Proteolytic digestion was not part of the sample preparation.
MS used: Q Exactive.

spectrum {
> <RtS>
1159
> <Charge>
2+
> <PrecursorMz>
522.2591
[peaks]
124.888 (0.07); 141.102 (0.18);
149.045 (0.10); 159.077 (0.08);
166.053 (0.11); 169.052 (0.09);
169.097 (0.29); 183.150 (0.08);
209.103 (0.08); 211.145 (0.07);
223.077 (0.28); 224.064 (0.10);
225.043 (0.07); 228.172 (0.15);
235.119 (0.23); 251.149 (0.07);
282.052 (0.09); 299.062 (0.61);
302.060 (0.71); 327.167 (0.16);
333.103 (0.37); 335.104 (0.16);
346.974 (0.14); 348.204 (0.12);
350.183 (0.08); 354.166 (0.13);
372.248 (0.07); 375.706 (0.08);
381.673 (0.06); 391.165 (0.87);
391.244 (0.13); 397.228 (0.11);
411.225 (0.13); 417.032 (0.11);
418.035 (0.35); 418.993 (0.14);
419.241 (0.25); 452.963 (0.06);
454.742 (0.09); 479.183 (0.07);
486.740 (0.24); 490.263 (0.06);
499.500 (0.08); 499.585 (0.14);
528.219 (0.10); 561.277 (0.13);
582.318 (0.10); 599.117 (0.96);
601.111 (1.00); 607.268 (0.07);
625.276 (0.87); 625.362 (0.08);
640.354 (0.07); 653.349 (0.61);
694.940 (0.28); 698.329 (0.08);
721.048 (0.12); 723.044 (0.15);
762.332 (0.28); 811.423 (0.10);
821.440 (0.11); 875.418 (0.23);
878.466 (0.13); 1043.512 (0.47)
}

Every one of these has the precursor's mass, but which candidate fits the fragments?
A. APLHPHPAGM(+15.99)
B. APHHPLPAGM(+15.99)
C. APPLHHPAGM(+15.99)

(A)
In terms of matched b and y ions, the counts are 16 for A, 11 for B and 12 for C.

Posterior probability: 99%
Marked peaks: a2 (141.102) | y2-CH4SO (159.077) | y1 (166.053) | b2 (169.097) | y2 (223.077) | y4-CH4SO (327.167) | internal PLH (348.204) | b7^2+ (375.706) | y7^2+ (381.673) | y4 (391.165) | a4 (391.244) | b8^2+ (411.225) | b4 (419.241) | y9-CH4SO^2+ (454.742) | y9^2+ (486.740) | precursor-CH4SO^2+ (490.263) | y5 (528.219) | y6-CH4SO (561.277) | internal PLHPH (582.318) | y6 (625.276) | a6 (625.362) | b6 (653.349) | y7 (762.332) | y8-CH4SO (811.423) | b8 (821.440) | y8 (875.418) | b9 (878.466) | precursor (1043.512)